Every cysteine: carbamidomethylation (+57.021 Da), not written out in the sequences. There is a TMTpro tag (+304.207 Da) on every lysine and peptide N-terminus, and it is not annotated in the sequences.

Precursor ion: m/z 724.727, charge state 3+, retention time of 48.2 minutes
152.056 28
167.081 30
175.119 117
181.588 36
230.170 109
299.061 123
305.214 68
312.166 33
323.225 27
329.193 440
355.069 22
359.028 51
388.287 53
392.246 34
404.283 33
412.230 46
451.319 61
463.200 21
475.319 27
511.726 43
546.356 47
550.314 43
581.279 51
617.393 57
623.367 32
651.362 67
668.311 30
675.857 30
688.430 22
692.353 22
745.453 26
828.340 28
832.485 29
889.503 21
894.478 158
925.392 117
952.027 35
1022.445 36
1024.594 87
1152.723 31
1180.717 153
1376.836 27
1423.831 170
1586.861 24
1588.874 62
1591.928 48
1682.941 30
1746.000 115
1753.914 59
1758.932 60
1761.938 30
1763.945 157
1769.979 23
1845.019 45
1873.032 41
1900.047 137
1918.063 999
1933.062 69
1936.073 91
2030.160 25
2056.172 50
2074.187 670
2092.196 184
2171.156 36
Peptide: SGTTPKPVTNAT[Phospho]PGR - 0.98
Modifications: phosphorylation on T12
Formula: C78[13C]14H157N22[15N]4O31P
Monoisotopic mass: 2171.1597 Da
Explained intensity: 28%
Bonds covered: 8 of 14
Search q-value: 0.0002
Order taken from the database: G2-T3, P5-K6, P7-V8, T9-N10, A11-T12, P13-G14
Peak annotations:
152.056 28 unknown
167.081 30 unknown
175.119 117 y1
181.588 36 unknown
230.170 109 unknown
299.061 123 unknown
305.214 68 cleaved tag
312.166 33 y3-NH3
323.225 27 unknown
329.193 440 y3
355.069 22 unknown
359.028 51 unknown
388.287 53 unknown
392.246 34 b1
404.283 33 unknown
412.230 46 y4-H3PO4
451.319 61 unknown
463.200 21 unknown
475.319 27 unknown
511.726 43 unknown
546.356 47 unknown
550.314 43 b3
581.279 51 unknown
617.393 57 unknown
623.367 32 a4
651.362 67 b4
668.311 30 unknown
675.857 30 unknown
688.430 22 unknown
692.353 22 unknown
745.453 26 unknown
828.340 28 unknown
832.485 29 unknown
889.503 21 unknown
894.478 158 y9-H3PO4
925.392 117 unknown
952.027 35 unknown
1022.445 36 unknown
1024.594 87 unknown
1152.723 31 a6
1180.717 153 b6
1376.836 27 b8
1423.831 170 y11-H3PO4
1586.861 24 unknown
1588.874 62 unknown
1591.928 48 b10
1682.941 30 y14-H3PO4
1746.000 115 b12-H3PO4
1753.914 59 unknown
1758.932 60 unknown
1761.938 30 unknown
1763.945 157 unknown
1769.979 23 unknown
1845.019 45 unknown
1873.032 41 unknown
1900.047 137 unknown
1918.063 999 unknown
1933.062 69 unknown
1936.073 91 unknown
2030.160 25 unknown
2056.172 50 unknown
2074.187 670 unknown
2092.196 184 unknown
2171.156 36 unknown

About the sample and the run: The biological material was derived from Mus musculus. Recorded for this sample: material: chondrocytes; extract: phosphopeptide enriched (Fe-NTA); fraction: 04. Enzyme: trypsin. Instrument of acquisition: Orbitrap Fusion Lumos.